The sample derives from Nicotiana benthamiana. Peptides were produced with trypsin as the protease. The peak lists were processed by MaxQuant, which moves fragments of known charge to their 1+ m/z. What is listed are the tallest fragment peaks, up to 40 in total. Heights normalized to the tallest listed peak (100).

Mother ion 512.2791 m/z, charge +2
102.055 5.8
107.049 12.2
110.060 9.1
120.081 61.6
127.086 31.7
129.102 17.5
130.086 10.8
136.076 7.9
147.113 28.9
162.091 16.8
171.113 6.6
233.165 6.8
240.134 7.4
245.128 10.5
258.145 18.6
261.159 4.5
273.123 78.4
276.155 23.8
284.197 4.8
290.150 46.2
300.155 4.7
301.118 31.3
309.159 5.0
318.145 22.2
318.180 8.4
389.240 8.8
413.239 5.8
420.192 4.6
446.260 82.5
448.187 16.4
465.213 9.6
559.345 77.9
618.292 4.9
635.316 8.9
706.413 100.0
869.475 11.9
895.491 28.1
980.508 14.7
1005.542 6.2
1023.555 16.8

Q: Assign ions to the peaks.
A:
m/z 446.26: y4
m/z 273.12: b2-64
m/z 559.35: y5
m/z 120.08: immonium F
m/z 147.11: y1
m/z 276.16: y2
m/z 258.15: y2-18
m/z 129.10: y1-18
m/z 1023.56: parent
m/z 448.19: b3-17
m/z 130.09: y1-17
m/z 465.21: b3
m/z 635.32: b5
m/z 389.24: y3
m/z 171.11: internal IG
m/z 102.06: immonium E
m/z 413.24: internal IGLE
m/z 309.16: b5-18(2+)
m/z 618.29: b5-17
m/z 284.20: internal IGL
m/z 300.16: internal GLE

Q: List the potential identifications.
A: (+42.01)-M(+15.99)FKIGLEK
Estimated confidence: good
Alternatives: (+42.01)-M(+15.99)KFIGLEK (speculative)